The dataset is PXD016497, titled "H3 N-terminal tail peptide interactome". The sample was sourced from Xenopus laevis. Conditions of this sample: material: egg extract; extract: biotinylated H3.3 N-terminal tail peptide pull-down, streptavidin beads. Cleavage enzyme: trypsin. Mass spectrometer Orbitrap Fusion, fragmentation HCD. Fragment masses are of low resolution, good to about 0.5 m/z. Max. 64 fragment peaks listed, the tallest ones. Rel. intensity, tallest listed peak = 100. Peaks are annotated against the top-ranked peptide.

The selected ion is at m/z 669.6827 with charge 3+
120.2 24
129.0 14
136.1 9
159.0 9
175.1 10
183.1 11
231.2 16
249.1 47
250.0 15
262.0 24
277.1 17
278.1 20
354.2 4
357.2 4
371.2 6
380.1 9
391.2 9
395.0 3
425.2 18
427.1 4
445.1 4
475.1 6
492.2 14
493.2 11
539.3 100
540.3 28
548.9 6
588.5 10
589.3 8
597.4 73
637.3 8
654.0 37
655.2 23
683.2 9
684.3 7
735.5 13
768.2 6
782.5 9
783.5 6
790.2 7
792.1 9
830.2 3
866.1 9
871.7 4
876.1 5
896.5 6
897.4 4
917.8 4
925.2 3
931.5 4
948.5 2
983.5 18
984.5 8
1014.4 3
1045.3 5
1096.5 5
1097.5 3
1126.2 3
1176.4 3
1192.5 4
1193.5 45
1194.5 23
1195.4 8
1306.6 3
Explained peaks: none
Peptide call: not identified
Neutral mass: 2006.026 Da